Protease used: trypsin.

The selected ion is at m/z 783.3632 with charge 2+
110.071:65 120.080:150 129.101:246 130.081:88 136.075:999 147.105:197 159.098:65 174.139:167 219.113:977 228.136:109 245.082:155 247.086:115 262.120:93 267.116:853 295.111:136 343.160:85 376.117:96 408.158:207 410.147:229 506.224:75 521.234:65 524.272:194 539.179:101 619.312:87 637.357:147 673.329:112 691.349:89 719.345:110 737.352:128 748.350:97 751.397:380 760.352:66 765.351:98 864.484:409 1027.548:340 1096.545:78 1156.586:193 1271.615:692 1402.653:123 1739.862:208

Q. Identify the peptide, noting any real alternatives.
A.
1) YMDEYLNLDYVK | very strong

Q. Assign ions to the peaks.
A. y1-H2O at 129.10, imm Y at 136.08, int LN at 228.14, a2 at 267.12, b2 at 295.11, int NLD at 343.16, int MDE at 376.12, int NLDY at 506.22, y4 at 524.27, b4 at 539.18, y5 at 637.36, y6 at 751.40, y7 at 864.48, y8 at 1027.55, y9 at 1156.59, y10 at 1271.62, y11 at 1402.65

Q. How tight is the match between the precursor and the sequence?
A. A theoretical m/z of 783.3632 puts the error at -0.1 ppm.

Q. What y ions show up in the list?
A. y4, y5, y6, y7, y8, y9, y10 and y11.

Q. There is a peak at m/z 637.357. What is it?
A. m/z 637.357 = y5; the last 5 residues (LDYVK), charge 1+.

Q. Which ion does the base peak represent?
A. The m/z 136.075 peak is imm Y, meaning the immonium ion of tyrosine.